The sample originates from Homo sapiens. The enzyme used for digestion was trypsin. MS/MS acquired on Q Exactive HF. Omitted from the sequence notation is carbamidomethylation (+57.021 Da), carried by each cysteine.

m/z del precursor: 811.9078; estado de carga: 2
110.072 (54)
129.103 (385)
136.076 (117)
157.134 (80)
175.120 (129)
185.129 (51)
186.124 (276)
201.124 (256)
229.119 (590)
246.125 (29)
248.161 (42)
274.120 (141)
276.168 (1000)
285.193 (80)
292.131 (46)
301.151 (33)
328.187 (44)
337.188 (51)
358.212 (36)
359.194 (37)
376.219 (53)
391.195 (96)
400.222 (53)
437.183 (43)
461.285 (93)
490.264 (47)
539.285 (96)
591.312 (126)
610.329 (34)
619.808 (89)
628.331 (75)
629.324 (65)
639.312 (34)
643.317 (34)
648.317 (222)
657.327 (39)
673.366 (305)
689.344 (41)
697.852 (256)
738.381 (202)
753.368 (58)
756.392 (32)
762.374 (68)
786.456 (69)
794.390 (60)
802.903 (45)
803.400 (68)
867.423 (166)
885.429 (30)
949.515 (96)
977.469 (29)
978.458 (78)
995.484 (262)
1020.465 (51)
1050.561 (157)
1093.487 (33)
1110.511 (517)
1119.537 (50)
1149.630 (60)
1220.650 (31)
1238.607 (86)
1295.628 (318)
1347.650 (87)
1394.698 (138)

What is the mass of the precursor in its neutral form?
1621.801 Da, which is the difference m/z − 1.00728 multiplied by 2.

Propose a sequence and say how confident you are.
VEVGKDQEFTVDTR
Confidence: firm

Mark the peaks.
* 276.17 = y2+
* 229.12 = b2+
* 1110.51 = y9+
* 1295.63 = y11+
* 186.12 = internal-GK
* 995.48 = y8+
* 697.85 = y12++
* 201.12 = a2+
* 648.32 = y11++
* 738.38 = y6+
* 867.42 = y7+
* 1394.70 = y12+
* 175.12 = y1+
* 591.31 = y5+
* 391.20 = y3+
* 619.81 = y10++
* 1347.65 = b12+
* 1238.61 = y10+
* 285.19 = internal-VGK
* 978.46 = y8-NH3+
* 628.33 = b6+
* 803.40 = prec-NH3++
* 762.37 = y13++
* 753.37 = y13-H2O++
* 400.22 = internal-VGKD
* 490.26 = y4+
* 802.90 = prec-H2O++
* 328.19 = b3+
* 689.34 = y12-NH3++
* 639.31 = y11-H2O++
* 301.15 = internal-GKD
* 1093.49 = y9-NH3+
* 756.39 = b7+
* 885.43 = b8+
* 977.47 = y8-H2O+

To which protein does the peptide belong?
Filamin-B (FLNB, O75369), residues 956 to 969.

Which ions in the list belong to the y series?
y1, y2, y3, y4, y5, y6, y7, y8, y9, y10, y11, y12 and y13.